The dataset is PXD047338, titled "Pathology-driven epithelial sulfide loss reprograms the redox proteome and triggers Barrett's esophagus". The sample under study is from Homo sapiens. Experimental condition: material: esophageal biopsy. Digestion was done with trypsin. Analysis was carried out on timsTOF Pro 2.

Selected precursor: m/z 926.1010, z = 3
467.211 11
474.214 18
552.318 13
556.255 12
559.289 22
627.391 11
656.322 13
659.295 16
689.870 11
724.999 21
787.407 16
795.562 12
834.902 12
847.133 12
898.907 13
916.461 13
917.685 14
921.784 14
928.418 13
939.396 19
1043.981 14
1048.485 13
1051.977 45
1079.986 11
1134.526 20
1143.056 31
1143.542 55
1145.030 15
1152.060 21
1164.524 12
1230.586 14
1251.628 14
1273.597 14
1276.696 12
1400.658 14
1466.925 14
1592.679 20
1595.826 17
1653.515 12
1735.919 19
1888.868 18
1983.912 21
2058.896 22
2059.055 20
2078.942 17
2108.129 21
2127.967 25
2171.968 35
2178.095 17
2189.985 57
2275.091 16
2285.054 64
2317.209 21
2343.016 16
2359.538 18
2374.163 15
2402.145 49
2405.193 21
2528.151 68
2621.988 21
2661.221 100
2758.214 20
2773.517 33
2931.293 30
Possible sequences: {"TLSSM[Oxidation]IM[Oxidation]EDTSGDYKNALLSLVGSDP": "fairly confident, 90%"}
PTMs: oxidation on M5 and oxidation on M7
Calculated mass: 2775.2830 Da
Intensity explained: 41%
Bonds covered: 8 of 25
Neutral mass: 2775.281 Da
Fragment matches: y5 474.214, y7-H2O 656.322, y8 787.407, b19++ 1051.977, b21-NH3++ 1143.542, b21++ 1152.060, b24++ 1273.597, y20 2127.967, b20-H2O 2171.968, b20 2189.985, b21-H2O 2285.054, b22 2402.145, b24-H2O 2528.151, b25 2661.221